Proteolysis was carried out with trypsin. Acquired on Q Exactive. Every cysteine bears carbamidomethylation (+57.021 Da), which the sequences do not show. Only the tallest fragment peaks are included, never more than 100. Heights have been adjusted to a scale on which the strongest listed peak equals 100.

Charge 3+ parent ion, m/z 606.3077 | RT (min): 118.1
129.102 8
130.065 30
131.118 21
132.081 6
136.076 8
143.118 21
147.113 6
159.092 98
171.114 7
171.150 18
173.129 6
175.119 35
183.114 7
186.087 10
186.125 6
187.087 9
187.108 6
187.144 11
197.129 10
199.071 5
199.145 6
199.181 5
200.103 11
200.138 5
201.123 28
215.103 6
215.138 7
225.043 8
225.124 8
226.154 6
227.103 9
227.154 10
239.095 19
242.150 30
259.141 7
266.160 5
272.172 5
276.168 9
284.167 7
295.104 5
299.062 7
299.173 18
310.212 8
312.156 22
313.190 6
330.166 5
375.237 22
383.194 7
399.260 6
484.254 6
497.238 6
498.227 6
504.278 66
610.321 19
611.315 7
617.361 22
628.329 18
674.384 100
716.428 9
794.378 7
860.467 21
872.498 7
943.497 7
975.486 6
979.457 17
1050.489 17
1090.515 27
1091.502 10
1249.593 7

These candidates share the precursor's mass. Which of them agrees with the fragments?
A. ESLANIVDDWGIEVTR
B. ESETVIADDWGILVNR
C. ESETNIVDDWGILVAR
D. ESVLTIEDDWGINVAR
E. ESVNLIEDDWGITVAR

(A)

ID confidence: 99%
Labelled peaks:
143.118 int. GI-CO
159.092 immonium W
171.114 int. GI
173.129 int. SL-CO
175.119 y1+
183.114 int. SL-H2O
186.087 int. AN
187.108 int. VD-CO
199.071 b2-H2O+
201.123 int. SL
215.103 int. VD
259.141 y2-NH3+
276.168 y2+
299.173 int. LAN
312.156 b3-H2O+
330.166 b3+
375.237 y3+
383.194 b4-H2O+
497.238 b5-H2O+
498.227 b5-NH3+
504.278 y4+
610.321 b6-H2O+
617.361 y5+
628.329 b6+
674.384 y6+
860.467 y7+
975.486 y8+
1090.515 y9+
Probable second peptide in the scan: IQLTLAQAGQFYAEHK [z=3] - y1+ 147.113, b2+ 242.150, y4+ 484.254, y6+ 794.378, y8+ 979.457, y11+ 1249.593